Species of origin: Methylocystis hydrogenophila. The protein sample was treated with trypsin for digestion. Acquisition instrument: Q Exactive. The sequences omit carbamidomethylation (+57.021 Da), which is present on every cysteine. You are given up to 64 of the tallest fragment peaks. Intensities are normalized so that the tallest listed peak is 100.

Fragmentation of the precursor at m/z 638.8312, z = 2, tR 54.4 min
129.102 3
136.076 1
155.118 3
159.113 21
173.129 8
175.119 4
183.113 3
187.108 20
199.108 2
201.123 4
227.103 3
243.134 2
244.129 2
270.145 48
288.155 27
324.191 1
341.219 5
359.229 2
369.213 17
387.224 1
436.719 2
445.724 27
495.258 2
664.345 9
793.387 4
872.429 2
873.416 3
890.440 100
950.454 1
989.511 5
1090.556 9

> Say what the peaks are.
mz,ion
175.119,y1 +R
664.345,y6
793.387,y7 +E
890.440,y8 +P
445.724,y8^2
989.511,y9 +V
495.258,y9^2
1090.556,y10 +T
187.108,b2 +SV
288.155,b3 +T
387.224,b4 +V
872.429,y8-18
873.416,y8-17
436.719,y8-18^2
270.145,b3-18
369.213,b4-18
159.113,a2
359.229,a4
173.129,int. VT-28
183.113,int. VT-18
199.108,int. PE-28
201.123,int. VT
227.103,int. PE

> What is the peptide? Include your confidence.
1) SVTVPEGTSIMR (confidence 99%)

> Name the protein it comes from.
Formate dehydrogenase subunit alpha (F7D13_05515, A0ABX6EFR3, Methylocystis rosea), residues 28 to 39 (not unique: other genes encoding it, 1).

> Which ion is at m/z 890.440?
m/z 890.440 is assigned as y8, that is, the last 8 residues (PEGTSIMR), charge 1+.